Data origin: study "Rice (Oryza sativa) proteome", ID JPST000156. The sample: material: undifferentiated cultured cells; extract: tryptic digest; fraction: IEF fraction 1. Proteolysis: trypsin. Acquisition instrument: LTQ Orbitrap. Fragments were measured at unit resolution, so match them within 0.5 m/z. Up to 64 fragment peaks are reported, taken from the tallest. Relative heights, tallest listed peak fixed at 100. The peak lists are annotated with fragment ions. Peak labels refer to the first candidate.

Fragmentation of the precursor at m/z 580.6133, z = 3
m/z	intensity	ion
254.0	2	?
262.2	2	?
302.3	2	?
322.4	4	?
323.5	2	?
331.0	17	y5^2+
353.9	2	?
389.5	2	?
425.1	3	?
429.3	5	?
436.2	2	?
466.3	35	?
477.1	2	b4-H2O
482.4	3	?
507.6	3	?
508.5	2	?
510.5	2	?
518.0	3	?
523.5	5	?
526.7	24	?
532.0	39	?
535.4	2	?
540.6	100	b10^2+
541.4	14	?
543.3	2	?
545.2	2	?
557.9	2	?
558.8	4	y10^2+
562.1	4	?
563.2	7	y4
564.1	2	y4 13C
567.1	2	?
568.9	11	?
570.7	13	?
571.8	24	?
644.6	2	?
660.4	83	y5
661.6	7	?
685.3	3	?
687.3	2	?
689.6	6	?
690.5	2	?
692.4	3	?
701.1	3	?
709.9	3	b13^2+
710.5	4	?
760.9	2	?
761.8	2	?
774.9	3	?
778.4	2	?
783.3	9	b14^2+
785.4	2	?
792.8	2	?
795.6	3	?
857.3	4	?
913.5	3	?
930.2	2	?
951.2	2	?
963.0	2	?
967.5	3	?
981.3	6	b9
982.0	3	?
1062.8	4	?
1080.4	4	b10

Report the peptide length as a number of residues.
The peptide has 15 residues.

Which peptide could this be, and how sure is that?
EHLDEGEGNVPQIFR 99%

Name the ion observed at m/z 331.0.
What appears at m/z 331.0 is y5^2+, namely the last 5 residues (PQIFR), charge 2+.

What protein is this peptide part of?
Protein-lysine N-methyltransferase OsJ_03050 (OsJ_03050, B9EYN9), residues 300 to 314 (not unique: other genes encoding it, 1).